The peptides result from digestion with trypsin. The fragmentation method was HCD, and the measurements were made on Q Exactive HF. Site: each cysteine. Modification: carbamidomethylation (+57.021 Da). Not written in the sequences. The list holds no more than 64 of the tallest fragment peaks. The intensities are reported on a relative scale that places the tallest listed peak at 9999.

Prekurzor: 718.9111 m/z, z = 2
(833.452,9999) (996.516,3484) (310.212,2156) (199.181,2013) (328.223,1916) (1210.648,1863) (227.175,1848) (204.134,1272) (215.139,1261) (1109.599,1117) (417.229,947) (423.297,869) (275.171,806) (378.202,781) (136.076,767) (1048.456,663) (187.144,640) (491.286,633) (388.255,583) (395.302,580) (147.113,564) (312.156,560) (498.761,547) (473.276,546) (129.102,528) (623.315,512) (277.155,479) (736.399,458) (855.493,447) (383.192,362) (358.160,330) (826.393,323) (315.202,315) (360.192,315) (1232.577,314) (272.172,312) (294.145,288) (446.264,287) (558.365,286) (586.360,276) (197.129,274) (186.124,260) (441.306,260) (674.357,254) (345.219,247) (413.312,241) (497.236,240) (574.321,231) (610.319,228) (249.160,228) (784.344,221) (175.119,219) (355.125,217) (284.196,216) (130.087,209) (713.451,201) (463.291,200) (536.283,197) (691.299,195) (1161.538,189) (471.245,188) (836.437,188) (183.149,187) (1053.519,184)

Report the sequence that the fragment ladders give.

The precursor at m/z 718.9111 with charge 2+ has a neutral mass of 1435.808 Da.

y series | from C-terminus | start H2O + H+ (19.018):
y1 175.119: +156.101 = R
y2 272.172: +97.053 = P
y4 536.283: +264.111 = a gap that could be T + Y
y5 623.315: +87.032 = S
y6 736.399: +113.084 = L/I
y7 833.452: +97.053 = P
y8 996.516: +163.064 = Y
y9 1109.599: +113.083 = L/I
y10 1210.648: +101.049 = T
The last y ion falls 226.17 short of MH+, which corresponds to a gap consistent with L/I + L/I

b ions: N-terminus first, starting mass one proton (1.007):
b2 227.175: +226.168 = a gap consistent with L/I + L/I
b3 328.223: +101.048 = T
b4 441.306: +113.083 = L/I

Reading, N- to C-terminus: <226.168>TLYPLS<264.111>PR (unresolved stretches are given as masses). Each L may be isoleucine.

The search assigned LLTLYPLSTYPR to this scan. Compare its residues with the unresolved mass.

LL weighs 226.168, for the gap of 226.168.
TY weighs 264.111, for the gap of 264.111.
Calculated mass 1435.808 Da; observed 1435.808 Da.

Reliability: 99%
What each peak is: y(1) at 175.119, y(2) at 272.172, y(4) at 536.283, y(5) at 623.315, y(6) at 736.399, y(7) at 833.452, y(7)++ at 417.229, y(8) at 996.516, y(8)++ at 498.761, y(9) at 1109.599, y(10) at 1210.648, b(2) at 227.175, b(3) at 328.223, b(4) at 441.306, y(6)-NH3++ at 360.192, b(3)-H2O at 310.212, b(4)-H2O at 423.297, b(5)-H2O at 586.360, a(2) at 199.181, a(4) at 413.312, internal-LT-CO at 187.144, internal-LT-H2O at 197.129, internal-LT at 215.139, internal-LY-CO at 249.160, internal-LY at 277.155, internal-TLY at 378.202, internal-LTLY at 491.286, Y immonium at 136.076